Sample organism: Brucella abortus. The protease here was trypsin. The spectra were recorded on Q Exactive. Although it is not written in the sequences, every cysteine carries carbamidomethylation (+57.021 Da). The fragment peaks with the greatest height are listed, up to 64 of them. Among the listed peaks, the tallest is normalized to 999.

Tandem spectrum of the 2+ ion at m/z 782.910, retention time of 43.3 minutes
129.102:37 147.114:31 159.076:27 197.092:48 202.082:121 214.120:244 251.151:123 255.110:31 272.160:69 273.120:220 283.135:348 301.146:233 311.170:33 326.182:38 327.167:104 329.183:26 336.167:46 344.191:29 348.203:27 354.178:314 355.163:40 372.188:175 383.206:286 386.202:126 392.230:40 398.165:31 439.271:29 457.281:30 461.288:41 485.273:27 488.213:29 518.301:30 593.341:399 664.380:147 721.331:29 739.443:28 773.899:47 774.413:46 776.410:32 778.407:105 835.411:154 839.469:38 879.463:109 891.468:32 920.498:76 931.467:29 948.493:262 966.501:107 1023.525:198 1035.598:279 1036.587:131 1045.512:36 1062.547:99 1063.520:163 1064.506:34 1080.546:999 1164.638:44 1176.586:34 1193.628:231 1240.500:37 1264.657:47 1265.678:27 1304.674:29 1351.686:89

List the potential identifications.
VNSAIGGSTNAPIHLN
Probability: 99%

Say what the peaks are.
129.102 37 n/a
147.114 31 n/a
159.076 27 int SA
197.092 48 b2-NH3
202.082 121 int NS
214.120 244 b2
251.151 123 int IH
255.110 31 int NSA-H2O
272.160 69 int SAI
273.120 220 int NSA
283.135 348 b3-H2O
301.146 233 b3
311.170 33 n/a
326.182 38 n/a
327.167 104 n/a
329.183 26 int SAIG
336.167 46 n/a
344.191 29 a4
348.203 27 int PIH
354.178 314 b4-H2O
355.163 40 b4-NH3
372.188 175 b4
383.206 286 y3
386.202 126 int NSAI
392.230 40 n/a
398.165 31 n/a
439.271 29 n/a
457.281 30 a5
461.288 41 int PIHL
485.273 27 b5
488.213 29 n/a
518.301 30 n/a
593.341 399 y5
664.380 147 y6
721.331 29 n/a
739.443 28 n/a
773.899 47 parent-H2O++
774.413 46 n/a
776.410 32 n/a
778.407 105 y7
835.411 154 n/a
839.469 38 n/a
879.463 109 y8
891.468 32 n/a
920.498 76 n/a
931.467 29 n/a
948.493 262 y9-H2O
966.501 107 y9
1023.525 198 y10
1035.598 279 n/a
1036.587 131 n/a
1045.512 36 n/a
1062.547 99 y11-H2O
1063.520 163 y11-NH3
1064.506 34 n/a
1080.546 999 y11
1164.638 44 n/a
1176.586 34 y12-NH3
1193.628 231 y12
1240.500 37 n/a
1264.657 47 y13
1265.678 27 n/a
1304.674 29 n/a
1351.686 89 y14

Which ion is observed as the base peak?
m/z 1080.546 corresponds to y11, i.e. the last 11 residues (GGSTNAPIHLN), charge 1+.

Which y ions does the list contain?
y3, y5, y6, y7, y8, y9, y10, y11, y12, y13 and y14.

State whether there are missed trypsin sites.
Count: 0.